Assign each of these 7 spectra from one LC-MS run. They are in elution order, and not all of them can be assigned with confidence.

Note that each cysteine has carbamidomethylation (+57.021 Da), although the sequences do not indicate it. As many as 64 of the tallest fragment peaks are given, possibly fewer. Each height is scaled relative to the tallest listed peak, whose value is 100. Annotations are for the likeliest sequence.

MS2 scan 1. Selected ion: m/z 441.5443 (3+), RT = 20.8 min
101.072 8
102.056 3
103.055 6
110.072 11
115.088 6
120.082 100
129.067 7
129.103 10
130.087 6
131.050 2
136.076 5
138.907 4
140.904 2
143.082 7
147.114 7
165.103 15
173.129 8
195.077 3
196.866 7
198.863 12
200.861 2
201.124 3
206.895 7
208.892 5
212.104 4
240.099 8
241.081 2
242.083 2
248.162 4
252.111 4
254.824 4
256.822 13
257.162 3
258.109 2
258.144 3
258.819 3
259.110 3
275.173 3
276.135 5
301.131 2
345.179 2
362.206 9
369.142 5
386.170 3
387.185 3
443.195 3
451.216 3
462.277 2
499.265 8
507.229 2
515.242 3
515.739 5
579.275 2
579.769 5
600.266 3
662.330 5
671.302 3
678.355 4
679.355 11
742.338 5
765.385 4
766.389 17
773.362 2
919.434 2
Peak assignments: 101.072 [imm. Q] | 102.056 [imm. E] | 110.072 [imm. H] | 120.082 [imm. F] | 129.103 [y1-18] | 130.087 [y1-17] | 136.076 [imm. Y] | 147.114 [y1] | 240.099 [int QE-18] | 248.162 [y2] | 252.111 [int HN] | 258.109 [int QE] | 259.110 [b2-17] | 276.135 [b2] | 301.131 [int YH] | 345.179 [y3-17] | 362.206 [y3] | 386.170 [int QQE] | 387.185 [y6-17^2] | 451.216 [y7-18^2] | 499.265 [y4] | 515.242 [y8-18^2] | 515.739 [y8-17^2] | 579.275 [y9-18^2] | 579.769 [y9-17^2] | 662.330 [y5] | 773.362 [y6-17] | 919.434 [y7]
Match: FQQEQYHNTK - 99%
Modified residues: none | Intensity explained: 55%

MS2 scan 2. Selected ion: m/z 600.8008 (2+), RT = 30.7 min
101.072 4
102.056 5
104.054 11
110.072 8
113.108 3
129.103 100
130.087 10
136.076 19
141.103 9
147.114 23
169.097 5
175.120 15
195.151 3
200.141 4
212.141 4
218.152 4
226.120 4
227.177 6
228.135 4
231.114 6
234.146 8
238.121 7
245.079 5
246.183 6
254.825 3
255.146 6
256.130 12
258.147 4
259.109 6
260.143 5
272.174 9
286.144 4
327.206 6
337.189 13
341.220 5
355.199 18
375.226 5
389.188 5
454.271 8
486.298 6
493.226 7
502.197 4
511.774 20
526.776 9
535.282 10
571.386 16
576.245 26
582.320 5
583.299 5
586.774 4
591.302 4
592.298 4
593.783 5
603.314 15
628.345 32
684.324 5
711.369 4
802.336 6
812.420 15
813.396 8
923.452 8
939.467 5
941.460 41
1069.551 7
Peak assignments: 104.054 [imm. M] | 110.072 [imm. H] | 129.103 [y1-18] | 130.087 [y1-17] | 147.114 [y1] | 591.302 [b5] | 939.467 [b8]
Match: KLMM[Oxidation]ANHPDK - 30% or KLM[Oxidation]MANHPDK - 25% or anything else - 45%
Localization is not certain.

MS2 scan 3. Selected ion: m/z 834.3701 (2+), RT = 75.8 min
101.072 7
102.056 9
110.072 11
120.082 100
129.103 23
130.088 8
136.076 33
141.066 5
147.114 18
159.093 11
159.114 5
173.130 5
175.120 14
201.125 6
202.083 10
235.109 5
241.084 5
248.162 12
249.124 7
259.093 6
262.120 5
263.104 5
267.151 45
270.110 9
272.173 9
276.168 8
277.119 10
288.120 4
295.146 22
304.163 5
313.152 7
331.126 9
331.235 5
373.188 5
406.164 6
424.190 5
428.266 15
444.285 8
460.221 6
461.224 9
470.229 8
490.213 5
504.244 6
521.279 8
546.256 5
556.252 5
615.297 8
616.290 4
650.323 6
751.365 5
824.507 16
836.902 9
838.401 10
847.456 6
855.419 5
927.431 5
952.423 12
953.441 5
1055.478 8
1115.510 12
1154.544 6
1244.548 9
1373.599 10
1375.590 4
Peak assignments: 102.056 [imm. E] | 120.082 [imm. F] | 129.103 [y1-18] | 130.088 [y1-17] | 136.076 [imm. Y] | 147.114 [y1] | 202.083 [int NS] | 241.084 [int EE-18] | 248.162 [y2] | 249.124 [int FE-28] | 259.093 [int EE] | 267.151 [a2] | 277.119 [int FE] | 295.146 [b2] | 406.164 [int FEE] | 424.190 [b3] | 521.279 [y4] | 650.323 [y5] | 751.365 [y6] | 838.401 [y7] | 1115.510 [y9] | 1244.548 [y10] | 1373.599 [y11]
Match: FFEEYNSTECITK - 99%
Modified residues: only the fixed ones | Intensity explained: 56%

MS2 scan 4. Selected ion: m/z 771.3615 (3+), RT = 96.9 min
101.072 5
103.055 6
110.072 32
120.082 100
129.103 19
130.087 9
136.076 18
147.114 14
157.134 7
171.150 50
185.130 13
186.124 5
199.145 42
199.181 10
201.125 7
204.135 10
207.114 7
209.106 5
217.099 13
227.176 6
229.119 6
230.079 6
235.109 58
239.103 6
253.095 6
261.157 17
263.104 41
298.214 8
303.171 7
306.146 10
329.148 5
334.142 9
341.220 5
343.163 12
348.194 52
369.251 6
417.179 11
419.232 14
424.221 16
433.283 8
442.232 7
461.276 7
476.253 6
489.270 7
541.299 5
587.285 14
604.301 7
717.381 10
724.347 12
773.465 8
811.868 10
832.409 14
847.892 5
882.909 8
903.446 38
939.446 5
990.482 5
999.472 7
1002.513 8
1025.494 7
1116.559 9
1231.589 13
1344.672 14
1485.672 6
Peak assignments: 101.072 [imm. Q] | 110.072 [imm. H] | 120.082 [imm. F] | 129.103 [y1-18] | 130.087 [y1-17] | 136.076 [imm. Y] | 147.114 [y1] | 157.134 [int IA-28] | 185.130 [int IA] | 186.124 [y2-18] | 204.135 [y2] | 209.106 [int AH] | 235.109 [a2] | 253.095 [int HD] | 263.104 [b2] | 306.146 [a3] | 334.142 [b3] | 417.179 [b4-18] | 424.221 [y4] | 587.285 [y5] | 724.347 [y6] | 811.868 [y13^2] | 882.909 [y15^2] | 939.446 [y16^2] | 999.472 [y8] | 1025.494 [y18^2] | 1485.672 [y12]
Match: FDATIAAHDEEIFQHYGYGK - 99%
Modified residues: none | Intensity explained: 50%
Probable co-eluting peptide: VVLDNVADLDDINK (2+), giving 199.145 [b2] | 261.157 [y2] | 489.270 [y4] | 541.299 [b5] | 604.301 [y5] | 717.381 [y6] | 832.409 [y7] | 903.446 [y8] | 1002.513 [y9] | 1116.559 [y10] | 1231.589 [y11] | 1344.672 [y12]

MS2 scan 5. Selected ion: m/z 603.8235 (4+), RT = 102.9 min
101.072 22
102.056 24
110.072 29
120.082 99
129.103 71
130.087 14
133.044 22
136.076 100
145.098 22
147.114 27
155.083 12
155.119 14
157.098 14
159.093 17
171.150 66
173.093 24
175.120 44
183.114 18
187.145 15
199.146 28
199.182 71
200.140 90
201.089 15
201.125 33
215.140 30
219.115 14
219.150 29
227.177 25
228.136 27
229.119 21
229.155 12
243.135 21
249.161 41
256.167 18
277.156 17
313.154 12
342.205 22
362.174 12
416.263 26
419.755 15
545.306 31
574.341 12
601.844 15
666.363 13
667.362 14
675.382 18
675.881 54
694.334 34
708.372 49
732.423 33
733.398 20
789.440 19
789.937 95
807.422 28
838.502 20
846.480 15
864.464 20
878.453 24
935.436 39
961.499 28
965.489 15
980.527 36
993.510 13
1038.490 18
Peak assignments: 101.072 [imm. Q] | 102.056 [a1] | 110.072 [imm. H] | 136.076 [imm. Y] | 175.120 [y1] | 215.140 [a2] | 243.135 [b2] | 342.205 [int IID] | 416.263 [y3] | 545.306 [y4] | 708.372 [y5] | 789.440 [y6-18] | 864.464 [y7] | 993.510 [y8]
Match: ELIIDAEKHELQEGVYELQR - 90%
Modified residues: none | Intensity explained: 24%

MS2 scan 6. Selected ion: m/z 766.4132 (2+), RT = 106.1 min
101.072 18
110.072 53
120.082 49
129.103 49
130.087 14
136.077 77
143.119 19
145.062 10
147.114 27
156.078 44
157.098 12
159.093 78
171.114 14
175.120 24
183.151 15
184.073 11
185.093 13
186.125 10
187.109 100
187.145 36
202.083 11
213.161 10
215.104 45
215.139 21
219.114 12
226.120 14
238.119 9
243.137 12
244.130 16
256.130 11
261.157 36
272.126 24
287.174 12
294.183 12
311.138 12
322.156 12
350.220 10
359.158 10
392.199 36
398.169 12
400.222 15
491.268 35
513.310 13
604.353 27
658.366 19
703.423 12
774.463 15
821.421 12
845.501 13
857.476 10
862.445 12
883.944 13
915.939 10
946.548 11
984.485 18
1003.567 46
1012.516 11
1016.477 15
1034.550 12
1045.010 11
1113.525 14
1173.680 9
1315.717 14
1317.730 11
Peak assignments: 129.103 [y1-18] | 130.087 [y1-17] | 147.114 [y1] | 184.073 [int GSG-18] | 187.109 [a2] | 202.083 [int GSG] | 215.104 [b2] | 244.130 [a3] | 261.157 [y2] | 272.126 [b3] | 359.158 [b4] | 392.199 [y3] | 398.169 [b5-18] | 491.268 [y4] | 604.353 [y5] | 703.423 [y6] | 774.463 [y7] | 845.501 [y8] | 946.548 [y9] | 1003.567 [y10] | 1173.680 [y12] | 1317.730 [y14]
Match: DVGSGLGTAAVIVMNK - 99%
Modified residues: none | Intensity explained: 41%

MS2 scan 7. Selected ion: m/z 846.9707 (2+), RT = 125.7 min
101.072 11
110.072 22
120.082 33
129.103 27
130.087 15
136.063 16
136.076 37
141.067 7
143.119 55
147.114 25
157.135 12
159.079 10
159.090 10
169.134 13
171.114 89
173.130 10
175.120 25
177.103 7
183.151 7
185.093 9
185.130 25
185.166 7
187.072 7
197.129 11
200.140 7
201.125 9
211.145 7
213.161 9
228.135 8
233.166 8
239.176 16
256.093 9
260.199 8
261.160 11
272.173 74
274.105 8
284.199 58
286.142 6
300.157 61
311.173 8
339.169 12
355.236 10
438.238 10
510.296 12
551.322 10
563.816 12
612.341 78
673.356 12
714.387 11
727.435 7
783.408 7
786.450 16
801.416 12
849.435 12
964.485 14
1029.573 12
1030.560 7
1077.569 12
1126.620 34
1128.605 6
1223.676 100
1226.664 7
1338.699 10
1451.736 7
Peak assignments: 129.103 [y1-18] | 130.087 [y1-17] | 136.076 [imm. Y] | 143.119 [a2] | 147.114 [y1] | 157.135 [int LA-28] | 159.079 [int AD-28] | 171.114 [b2] | 185.130 [int LA] | 185.166 [int VL-28] | 187.072 [int AD] | 213.161 [int VL] | 260.199 [y2] | 284.199 [b3] | 300.157 [int LAD] | 339.169 [int PPGS] | 355.236 [b4] | 438.238 [int PPGSV] | 510.296 [y4] | 551.322 [int PPGSVL] | 563.816 [y10^2] | 612.341 [y11^2] | 673.356 [y5] | 786.450 [y6] | 1029.573 [y9] | 1126.620 [y10] | 1223.676 [y11] | 1338.699 [y12]
Match: AVLADPPGSVLYSYIK - 99%
Modified residues: none | Intensity explained: 63%

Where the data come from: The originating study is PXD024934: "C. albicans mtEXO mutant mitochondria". This one is from Candida albicans. Recorded for this sample: material: isolated mitochondria; extract: FASP trypsin digest. Peptides were generated by digestion with trypsin. Fragmentation: HCD; instrument: LTQ Orbitrap Elite.